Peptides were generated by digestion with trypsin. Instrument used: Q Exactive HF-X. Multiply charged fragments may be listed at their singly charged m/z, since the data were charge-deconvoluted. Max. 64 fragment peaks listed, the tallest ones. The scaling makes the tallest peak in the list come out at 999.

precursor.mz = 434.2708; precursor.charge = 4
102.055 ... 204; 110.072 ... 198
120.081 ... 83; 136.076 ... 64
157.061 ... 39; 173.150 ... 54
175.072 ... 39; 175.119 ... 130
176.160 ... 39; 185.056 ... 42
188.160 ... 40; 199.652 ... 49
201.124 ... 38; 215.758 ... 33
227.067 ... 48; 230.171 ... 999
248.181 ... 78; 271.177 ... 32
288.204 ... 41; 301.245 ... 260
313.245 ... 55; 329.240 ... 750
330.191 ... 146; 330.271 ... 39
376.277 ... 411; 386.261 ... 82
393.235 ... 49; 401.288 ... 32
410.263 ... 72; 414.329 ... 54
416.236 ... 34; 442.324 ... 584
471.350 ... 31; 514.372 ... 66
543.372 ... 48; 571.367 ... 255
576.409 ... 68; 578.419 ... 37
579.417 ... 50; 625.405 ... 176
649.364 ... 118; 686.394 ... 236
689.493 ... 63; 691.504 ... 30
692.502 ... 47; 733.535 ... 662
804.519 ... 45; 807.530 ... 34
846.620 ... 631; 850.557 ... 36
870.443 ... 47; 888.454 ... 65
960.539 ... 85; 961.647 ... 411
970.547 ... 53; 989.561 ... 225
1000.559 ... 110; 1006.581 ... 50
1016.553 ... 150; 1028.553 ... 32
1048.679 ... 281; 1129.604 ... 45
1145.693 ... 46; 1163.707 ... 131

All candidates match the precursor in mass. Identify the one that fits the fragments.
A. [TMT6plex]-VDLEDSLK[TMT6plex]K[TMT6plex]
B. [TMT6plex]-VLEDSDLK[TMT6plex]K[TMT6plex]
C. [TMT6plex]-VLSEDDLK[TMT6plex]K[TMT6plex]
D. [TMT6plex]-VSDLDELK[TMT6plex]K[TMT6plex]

Choice B ([TMT6plex]-VLEDSDLK[TMT6plex]K[TMT6plex]). Matching the b and y ions to the spectrum gives 7 for A, 11 for B, 7 for C and 5 for D.

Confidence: 99%
Ions assigned: y1 +K[TMT6plex] (376.277) | y2 +K[TMT6plex] (733.535) | y3 +L (846.620) | y4 +D (961.647) | y5 +S (1048.679) | y6 +D (1163.707) | b1 +[TMT6plex]-V (329.240) | b2 +L (442.324) | b3 +E (571.367) | b4 +D (686.394) | b6 +SD (888.454) | y6-H2O (1145.693) | b6-H2O (870.443) | a1 (301.245) | a2 (414.329) | a3 (543.372) | internal-LK[TMT6plex] (471.350) | immonium E (102.055) | cleaved tag (230.171)